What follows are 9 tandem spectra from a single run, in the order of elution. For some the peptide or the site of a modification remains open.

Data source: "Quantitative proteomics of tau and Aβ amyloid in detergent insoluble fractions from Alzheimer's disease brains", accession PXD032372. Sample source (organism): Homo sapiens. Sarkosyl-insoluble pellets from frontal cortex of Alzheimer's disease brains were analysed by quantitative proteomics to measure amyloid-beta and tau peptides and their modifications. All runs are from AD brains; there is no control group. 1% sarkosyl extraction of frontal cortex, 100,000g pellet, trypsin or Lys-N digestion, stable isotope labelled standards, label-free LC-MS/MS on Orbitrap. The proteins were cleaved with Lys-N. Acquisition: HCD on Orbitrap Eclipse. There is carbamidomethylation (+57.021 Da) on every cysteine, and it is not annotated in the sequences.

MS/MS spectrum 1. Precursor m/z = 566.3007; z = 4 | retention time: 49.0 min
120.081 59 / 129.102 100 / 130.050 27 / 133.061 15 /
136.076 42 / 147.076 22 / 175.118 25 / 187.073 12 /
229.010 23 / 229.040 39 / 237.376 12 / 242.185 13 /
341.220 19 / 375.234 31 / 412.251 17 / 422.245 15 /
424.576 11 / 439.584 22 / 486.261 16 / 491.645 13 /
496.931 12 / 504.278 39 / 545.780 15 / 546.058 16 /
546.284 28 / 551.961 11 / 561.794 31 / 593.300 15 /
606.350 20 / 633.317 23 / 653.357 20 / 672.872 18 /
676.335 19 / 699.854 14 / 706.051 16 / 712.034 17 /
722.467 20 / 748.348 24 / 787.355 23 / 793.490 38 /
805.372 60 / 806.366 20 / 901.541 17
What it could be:
1. KELKPTKPM[+15.9949]QFLGDEETVR [0.90]
Assigned peaks: y1+ 175.118; y3+ 375.234; y4+ 504.278; y5+ 633.317; y6+ 748.348; y7+ 805.372; y18+++ 712.034; b11++ 672.872; y4-H2O+ 486.261; y7-H2O+ 787.355; precursor-H2O++++ 561.794; imm(F) 120.081

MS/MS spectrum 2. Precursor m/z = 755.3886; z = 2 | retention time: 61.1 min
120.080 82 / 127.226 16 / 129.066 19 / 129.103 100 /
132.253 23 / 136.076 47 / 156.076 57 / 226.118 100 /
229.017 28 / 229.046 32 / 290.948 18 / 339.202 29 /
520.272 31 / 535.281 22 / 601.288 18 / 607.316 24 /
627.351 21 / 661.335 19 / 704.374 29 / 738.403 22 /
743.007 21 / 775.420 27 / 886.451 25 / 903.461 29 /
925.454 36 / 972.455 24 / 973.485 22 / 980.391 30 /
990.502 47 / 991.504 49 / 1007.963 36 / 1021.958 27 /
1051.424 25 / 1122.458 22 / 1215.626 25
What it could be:
1. KNNAYLAQSPQLY [0.90]
Assigned peaks: y4+ 520.272; y5+ 607.316; b6+ 704.374; b7+ 775.420; b8+ 903.461; b9+ 990.502; b11+ 1215.626; b2-NH3+ 226.118; b8-NH3+ 886.451; b9-NH3+ 973.485; b10-H2O++ 535.281; internal PQL 339.202; imm(Y) 136.076; b9+ isotope 991.504

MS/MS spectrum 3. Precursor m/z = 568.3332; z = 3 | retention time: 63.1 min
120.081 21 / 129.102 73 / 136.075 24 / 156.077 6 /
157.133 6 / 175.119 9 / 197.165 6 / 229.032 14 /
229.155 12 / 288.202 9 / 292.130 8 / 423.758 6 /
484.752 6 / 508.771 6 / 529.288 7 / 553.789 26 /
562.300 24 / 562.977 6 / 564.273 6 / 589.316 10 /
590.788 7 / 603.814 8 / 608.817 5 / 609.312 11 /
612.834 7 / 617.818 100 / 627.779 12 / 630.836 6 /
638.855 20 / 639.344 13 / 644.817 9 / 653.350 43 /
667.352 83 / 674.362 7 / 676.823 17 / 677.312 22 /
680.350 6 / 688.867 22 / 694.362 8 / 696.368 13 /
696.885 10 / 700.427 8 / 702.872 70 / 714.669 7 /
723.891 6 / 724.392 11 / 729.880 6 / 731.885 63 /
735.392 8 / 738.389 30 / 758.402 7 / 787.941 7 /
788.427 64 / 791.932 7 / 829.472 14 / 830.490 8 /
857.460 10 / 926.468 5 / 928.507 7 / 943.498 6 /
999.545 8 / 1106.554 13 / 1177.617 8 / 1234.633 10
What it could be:
1. KKGGKEFVEAVLELR [0.90]
Assigned peaks: y1+ 175.119; y2+ 288.202; y6+ 700.427; y7+ 829.472; y13++ 723.891; y14++ 787.941; b2++ 129.102; b7-NH3+ 758.402; b10-NH3++ 529.288; imm(F) 120.081

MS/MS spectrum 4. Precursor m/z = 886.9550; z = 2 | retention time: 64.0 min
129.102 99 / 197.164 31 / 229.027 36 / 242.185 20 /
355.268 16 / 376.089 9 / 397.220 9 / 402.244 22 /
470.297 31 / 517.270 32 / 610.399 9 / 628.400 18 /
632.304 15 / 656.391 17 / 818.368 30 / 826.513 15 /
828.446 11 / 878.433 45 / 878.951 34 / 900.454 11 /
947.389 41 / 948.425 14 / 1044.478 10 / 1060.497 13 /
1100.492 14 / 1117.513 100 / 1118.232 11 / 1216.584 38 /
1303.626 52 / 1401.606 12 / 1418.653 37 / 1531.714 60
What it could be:
1. KILDSVGIEADDDRLN [0.99]
Assigned peaks: y3+ 402.244; y4+ 517.270; y5+ 632.304; y7+ 818.368; y8+ 947.389; y9+ 1060.497; y10+ 1117.513; y11+ 1216.584; y12+ 1303.626; y13+ 1418.653; y14+ 1531.714; b2+ 242.185; b3+ 355.268; b4+ 470.297; b6+ 656.391; b8+ 826.513; y10-NH3+ 1100.492; y13-NH3+ 1401.606; a6+ 628.400; precursor-NH3++ 878.433

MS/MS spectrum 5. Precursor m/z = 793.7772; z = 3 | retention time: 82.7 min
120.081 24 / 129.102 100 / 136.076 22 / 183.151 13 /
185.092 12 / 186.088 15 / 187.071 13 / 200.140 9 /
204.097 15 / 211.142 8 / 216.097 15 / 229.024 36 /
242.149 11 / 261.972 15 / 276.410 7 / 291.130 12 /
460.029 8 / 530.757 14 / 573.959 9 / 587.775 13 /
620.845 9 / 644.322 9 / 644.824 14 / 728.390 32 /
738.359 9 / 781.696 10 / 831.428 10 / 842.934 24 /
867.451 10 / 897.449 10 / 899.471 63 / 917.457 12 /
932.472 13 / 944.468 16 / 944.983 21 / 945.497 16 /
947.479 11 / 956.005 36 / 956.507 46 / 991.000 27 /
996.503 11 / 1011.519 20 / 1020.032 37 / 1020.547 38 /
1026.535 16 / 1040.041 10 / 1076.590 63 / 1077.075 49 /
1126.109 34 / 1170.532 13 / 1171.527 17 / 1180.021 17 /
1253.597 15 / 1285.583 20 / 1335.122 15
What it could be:
1. KVLQLINDNTATALSYGVFRR [0.90]
Assigned peaks: y11++ 620.845; y13++ 728.390; y15++ 842.934; y16++ 899.471; y17++ 956.005; y18++ 1020.032; y19++ 1076.590; y20++ 1126.109; y7-NH3+ 867.451; y17-NH3++ 947.479; y18-NH3++ 1011.519; b2-NH3+ 211.142; imm(F) 120.081; imm(Y) 136.076; y17++ isotope 956.507

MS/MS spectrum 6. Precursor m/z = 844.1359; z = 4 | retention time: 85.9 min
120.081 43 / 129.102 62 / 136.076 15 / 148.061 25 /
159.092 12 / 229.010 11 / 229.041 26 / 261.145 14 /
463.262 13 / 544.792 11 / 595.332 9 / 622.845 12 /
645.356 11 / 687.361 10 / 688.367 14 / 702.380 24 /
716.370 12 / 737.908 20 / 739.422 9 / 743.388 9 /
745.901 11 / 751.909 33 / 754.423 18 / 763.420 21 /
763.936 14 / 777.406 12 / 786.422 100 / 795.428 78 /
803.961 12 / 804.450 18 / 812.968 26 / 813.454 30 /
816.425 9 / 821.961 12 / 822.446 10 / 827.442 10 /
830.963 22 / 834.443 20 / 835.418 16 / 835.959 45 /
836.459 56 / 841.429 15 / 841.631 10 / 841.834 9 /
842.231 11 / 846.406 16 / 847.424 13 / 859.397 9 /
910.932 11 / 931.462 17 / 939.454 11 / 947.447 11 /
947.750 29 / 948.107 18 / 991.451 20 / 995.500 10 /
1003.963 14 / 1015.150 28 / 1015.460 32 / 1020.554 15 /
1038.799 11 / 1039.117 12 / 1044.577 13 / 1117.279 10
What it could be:
1. KRAFVHWYVGEGMEEGEFSEAREDMAALE [0.90]
Assigned peaks: y1+ 148.061; y2+ 261.145; b7++ 463.262; b8++ 544.792; b10++ 622.845; b11++ 687.361; imm(F) 120.081; imm(Y) 136.076; imm(W) 159.092

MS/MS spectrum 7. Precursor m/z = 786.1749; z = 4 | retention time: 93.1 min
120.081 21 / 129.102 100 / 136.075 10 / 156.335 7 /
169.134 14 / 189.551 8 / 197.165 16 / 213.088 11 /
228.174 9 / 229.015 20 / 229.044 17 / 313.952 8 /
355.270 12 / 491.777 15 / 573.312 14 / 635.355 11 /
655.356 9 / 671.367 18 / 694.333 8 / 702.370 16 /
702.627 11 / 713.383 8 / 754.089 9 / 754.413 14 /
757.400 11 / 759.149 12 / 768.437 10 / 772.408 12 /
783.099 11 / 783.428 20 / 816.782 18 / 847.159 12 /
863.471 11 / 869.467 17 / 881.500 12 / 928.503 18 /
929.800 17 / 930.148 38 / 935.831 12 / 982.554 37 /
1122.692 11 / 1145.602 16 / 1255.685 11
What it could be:
1. KLIPDSIGKDIEKACQSIYPLHDVFVR [0.60]
2. anything else [0.40]
Assigned peaks: y5+ 635.355; y6+ 772.408; y8+ 982.554; y8++ 491.777; y9+ 1145.602; y9++ 573.312; y24+++ 929.800; b3+ 355.270; y6-H2O+ 754.413; b3-H2O++ 169.134; imm(F) 120.081; imm(Y) 136.075

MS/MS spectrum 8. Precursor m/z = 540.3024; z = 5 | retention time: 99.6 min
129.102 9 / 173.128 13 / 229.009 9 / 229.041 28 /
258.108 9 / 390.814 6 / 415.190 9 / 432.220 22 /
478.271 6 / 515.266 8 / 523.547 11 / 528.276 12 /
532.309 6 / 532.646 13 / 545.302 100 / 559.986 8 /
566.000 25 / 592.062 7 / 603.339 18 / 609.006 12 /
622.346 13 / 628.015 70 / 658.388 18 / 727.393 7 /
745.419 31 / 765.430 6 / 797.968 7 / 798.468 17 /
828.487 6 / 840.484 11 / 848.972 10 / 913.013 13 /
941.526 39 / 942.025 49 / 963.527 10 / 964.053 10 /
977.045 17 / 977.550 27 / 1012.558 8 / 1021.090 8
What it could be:
1. KEGRLEESVALRIITEGASILRQE [0.90]
Assigned peaks: y3+ 432.220; y4+ 545.302; y5+ 658.388; y6+ 745.419; b14++ 797.968; b14+++ 532.309; b15+++ 566.000; b16++ 913.013; b16+++ 609.006; b17++ 941.526; b17+++ 628.015; b18++ 977.045; y2-H2O+ 258.108; y3-NH3+ 415.190; y4-NH3+ 528.276; b17++ isotope 942.025; b18++ isotope 977.550

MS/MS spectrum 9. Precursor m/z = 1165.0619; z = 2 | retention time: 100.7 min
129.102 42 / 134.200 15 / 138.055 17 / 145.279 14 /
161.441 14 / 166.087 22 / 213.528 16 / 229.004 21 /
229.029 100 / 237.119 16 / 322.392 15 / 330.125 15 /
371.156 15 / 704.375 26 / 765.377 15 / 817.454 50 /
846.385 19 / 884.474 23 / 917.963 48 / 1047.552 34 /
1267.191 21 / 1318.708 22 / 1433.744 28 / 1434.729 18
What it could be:
1. KNNLSFIETSALDSTNVEEAF [0.90]
Assigned peaks: y1+ 166.087; y2+ 237.119; b6+ 704.375; b7+ 817.454; b9+ 1047.552; b12+ 1318.708; b13+ 1433.744; b17++ 917.963